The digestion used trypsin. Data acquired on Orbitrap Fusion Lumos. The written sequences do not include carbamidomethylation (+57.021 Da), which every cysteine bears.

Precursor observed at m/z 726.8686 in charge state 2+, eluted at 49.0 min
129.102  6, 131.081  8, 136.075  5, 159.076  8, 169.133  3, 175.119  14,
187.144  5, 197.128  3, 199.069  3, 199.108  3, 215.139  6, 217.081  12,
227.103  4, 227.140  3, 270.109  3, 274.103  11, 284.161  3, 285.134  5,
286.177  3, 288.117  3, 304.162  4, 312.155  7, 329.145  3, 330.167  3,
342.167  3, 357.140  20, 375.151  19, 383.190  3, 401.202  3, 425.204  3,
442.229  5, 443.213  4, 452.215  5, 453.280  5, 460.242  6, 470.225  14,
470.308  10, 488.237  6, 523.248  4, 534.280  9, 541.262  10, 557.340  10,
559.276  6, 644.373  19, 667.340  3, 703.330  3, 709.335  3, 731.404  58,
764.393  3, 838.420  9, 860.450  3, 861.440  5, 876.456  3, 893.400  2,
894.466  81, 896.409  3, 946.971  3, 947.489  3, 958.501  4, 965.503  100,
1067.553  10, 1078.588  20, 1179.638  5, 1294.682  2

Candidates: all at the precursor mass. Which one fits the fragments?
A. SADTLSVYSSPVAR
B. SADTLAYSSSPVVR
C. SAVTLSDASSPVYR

The answer is B. b and y ions with a match: 9 for A, 14 for B and 3 for C.

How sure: 99%
Ion assignments: y9 at 965.503, y8 at 894.466, y7 at 731.404, y10 at 1078.588, b4-H2O at 357.140, y6 at 644.373, b4 at 375.151, y1 at 175.119, b5-H2O at 470.225, DT internal at 217.081, b3 at 274.103, y5 at 557.340, y4 at 470.308, b6-H2O at 541.262, b2 at 159.076, a2 at 131.081, DTL-H2O internal at 312.155, a5 at 460.242, b5 at 488.237, b6 at 559.276, TL internal at 215.139, y4-NH3 at 453.280, TL-CO internal at 187.144, y11 at 1179.638, imm. Y at 136.075, PV internal at 197.128, y8-H2O at 876.456, ADT internal at 288.117, ADT-H2O internal at 270.109, DT-H2O internal at 199.069, SPV internal at 284.161, DTL internal at 330.167, ADTL internal at 401.202, y9-H2O at 947.489, PV-CO internal at 169.133, TLA internal at 286.177